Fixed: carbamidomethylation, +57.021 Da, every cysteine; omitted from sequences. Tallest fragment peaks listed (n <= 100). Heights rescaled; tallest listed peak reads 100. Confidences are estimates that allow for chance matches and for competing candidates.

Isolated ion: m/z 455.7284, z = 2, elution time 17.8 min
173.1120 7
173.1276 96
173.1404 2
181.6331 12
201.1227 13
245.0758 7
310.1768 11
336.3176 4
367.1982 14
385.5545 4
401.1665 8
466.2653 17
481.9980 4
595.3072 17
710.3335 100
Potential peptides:
* SLDEVGYK: high, 99%
Modified residues: none
Chemical formula: C40H63N9O15
Calculated monoisotopic mass: 909.4444 Da
Precursor mass error: -2.3 ppm
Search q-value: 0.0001
Protein's organism: Saccharomyces cerevisiae
Stretches of unproven order: S1-L2, Y7-K8
Peak labels:
* 173.1276 = a(2)
* 201.1227 = b(2)
* 245.0758 = int DE
* 310.1768 = y(2)
* 367.1982 = y(3)
* 401.1665 = int DEVG
* 466.2653 = y(4)
* 595.3072 = y(5)
* 710.3335 = y(6)

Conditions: The analysed material came from Saccharomyces cerevisiae. Digestion enzyme: trypsin. The instrument in this experiment was Orbitrap Eclipse; ions were fragmented by HCD.